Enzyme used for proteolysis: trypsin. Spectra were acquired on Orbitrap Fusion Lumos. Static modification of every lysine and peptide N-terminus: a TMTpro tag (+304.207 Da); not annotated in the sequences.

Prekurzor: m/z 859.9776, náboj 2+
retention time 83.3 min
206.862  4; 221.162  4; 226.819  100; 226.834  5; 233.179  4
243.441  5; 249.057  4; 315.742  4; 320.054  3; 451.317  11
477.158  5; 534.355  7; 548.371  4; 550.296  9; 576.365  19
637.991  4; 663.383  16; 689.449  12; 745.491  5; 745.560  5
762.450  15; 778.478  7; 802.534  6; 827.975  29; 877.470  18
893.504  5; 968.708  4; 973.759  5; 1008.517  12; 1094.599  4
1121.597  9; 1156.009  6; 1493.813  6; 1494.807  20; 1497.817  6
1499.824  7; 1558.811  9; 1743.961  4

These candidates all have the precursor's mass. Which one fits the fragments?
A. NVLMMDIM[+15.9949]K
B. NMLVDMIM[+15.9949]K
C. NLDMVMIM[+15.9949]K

Option B, NMLVDMIM[+15.9949]K.

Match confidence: high
Annotation:
ion	m/z
y1	451.317
y2-CH4SO	534.355
b2	550.296
b3	663.383
b4	762.450
y4-CH4SO	778.478
prec-CH4SO 2+	827.975
b5	877.470
y5-CH4SO	893.504
b6	1008.517
b7	1121.597